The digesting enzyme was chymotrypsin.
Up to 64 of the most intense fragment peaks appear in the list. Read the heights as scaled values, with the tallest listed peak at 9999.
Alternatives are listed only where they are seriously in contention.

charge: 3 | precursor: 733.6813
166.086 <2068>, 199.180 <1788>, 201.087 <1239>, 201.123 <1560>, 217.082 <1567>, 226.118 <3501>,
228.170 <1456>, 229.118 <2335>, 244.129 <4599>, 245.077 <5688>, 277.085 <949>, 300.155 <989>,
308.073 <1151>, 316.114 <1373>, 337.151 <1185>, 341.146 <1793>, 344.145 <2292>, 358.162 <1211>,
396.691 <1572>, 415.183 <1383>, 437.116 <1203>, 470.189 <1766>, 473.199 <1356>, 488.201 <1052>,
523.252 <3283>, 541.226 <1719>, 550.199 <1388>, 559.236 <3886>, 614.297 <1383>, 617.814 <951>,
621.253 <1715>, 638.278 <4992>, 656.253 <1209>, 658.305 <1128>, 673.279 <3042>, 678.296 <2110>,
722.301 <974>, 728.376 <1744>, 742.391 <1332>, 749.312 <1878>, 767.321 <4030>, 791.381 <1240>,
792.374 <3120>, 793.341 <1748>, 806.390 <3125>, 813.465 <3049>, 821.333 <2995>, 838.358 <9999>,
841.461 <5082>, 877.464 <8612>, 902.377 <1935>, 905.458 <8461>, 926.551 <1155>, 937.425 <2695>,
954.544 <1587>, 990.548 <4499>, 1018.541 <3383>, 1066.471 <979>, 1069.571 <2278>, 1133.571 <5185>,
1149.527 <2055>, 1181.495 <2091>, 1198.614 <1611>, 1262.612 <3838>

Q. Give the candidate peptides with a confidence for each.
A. VKKC[Carbamidomethyl]M[Oxidation]ELIDEVAEDKDNF
Probability correct: 99%

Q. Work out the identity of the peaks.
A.
m/z 166.086: y1 +F
m/z 523.252: y4 +KDN
m/z 638.278: y5 +D
m/z 767.321: y6 +E
m/z 838.358: y7 +A
m/z 937.425: y8 +V
m/z 1066.471: y9 +E
m/z 1181.495: y10 +D
m/z 228.170: b2 +VK
m/z 792.374: b6
m/z 396.691: b6^2+
m/z 905.458: b7 +L
m/z 1018.541: b8 +I
m/z 1133.571: b9 +D
m/z 1262.612: b10 +E
m/z 621.253: y5-NH3
m/z 749.312: y6-H2O
m/z 821.333: y7-NH3
m/z 728.376: b6-CH4SO
m/z 841.461: b7-CH4SO
m/z 954.544: b8-CH4SO
m/z 1069.571: b9-CH4SO
m/z 1198.614: b10-CH4SO
m/z 877.464: a7
m/z 990.548: a8
m/z 300.155: int. EVA
m/z 316.114: int. AED
m/z 344.145: int. DEV
m/z 358.162: int. IDE
m/z 415.183: int. DEVA
m/z 437.116: int. C[Carbamidomethyl]M[Oxidation]E
m/z 473.199: int. DKDN
m/z 488.201: int. EDKD
m/z 550.199: int. C[Carbamidomethyl]M[Oxidation]EL